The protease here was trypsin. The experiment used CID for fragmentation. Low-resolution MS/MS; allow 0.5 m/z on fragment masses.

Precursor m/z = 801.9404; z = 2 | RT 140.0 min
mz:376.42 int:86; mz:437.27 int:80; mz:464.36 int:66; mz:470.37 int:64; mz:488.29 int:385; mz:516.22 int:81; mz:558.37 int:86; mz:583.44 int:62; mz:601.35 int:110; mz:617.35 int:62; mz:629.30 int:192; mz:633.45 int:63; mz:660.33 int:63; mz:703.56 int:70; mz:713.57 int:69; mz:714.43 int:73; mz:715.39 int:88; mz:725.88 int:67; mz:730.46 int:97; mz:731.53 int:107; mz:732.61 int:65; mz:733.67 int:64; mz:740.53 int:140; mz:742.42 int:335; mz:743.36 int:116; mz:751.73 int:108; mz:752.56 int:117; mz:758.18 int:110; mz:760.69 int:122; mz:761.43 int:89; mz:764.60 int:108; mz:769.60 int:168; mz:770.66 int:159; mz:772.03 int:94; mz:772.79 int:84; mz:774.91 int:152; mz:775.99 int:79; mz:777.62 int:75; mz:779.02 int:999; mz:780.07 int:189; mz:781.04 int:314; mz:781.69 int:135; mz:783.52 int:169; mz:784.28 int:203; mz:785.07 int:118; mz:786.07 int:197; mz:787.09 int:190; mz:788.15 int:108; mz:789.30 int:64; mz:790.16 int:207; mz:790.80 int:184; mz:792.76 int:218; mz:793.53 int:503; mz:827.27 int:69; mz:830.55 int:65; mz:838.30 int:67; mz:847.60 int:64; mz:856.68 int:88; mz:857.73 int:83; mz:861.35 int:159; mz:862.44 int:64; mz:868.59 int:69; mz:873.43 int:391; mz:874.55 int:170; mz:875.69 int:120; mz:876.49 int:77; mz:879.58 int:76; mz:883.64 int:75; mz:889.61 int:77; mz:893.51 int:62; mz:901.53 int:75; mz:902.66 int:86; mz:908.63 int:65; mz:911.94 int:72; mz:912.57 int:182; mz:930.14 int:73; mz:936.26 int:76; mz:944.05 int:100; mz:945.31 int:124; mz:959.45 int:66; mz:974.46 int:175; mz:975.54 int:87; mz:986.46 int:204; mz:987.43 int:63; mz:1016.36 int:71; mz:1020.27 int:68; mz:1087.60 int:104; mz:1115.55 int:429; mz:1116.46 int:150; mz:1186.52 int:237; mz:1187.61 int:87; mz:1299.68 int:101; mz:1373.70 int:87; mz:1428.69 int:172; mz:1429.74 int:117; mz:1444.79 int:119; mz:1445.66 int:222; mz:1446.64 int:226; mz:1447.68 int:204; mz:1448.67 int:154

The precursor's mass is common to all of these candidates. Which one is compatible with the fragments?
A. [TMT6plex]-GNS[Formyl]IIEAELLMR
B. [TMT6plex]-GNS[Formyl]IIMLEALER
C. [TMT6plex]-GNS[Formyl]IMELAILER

Pick B, [TMT6plex]-GNS[Formyl]IIMLEALER. Counting the matched b and y ions gives 9 for A, 16 for B and 11 for C.

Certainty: 0.85
Assigned peaks:
y5: 617.35
y6 +L: 730.46
y7 +M: 861.35
y8 +I: 974.46
y9 +I: 1087.60
b3 +[TMT6plex]-GNS[Formyl]: 516.22
b4 +I: 629.30
b5 +I: 742.42
b6 +M: 873.43
b7 +L: 986.46
b8 +E: 1115.55
b9 +A: 1186.52
b10 +L: 1299.68
b11 +E: 1428.69
a4: 601.35
a5: 714.43
y4 or a3: 488.29
parent-H2O(2+): 792.76
b5 isotope: 743.36
y7 isotope: 862.44
b6 isotope: 874.55
y8 isotope: 975.54
b7 isotope: 987.43
b8 isotope: 1116.46
b9 isotope: 1187.61
b11 isotope: 1429.74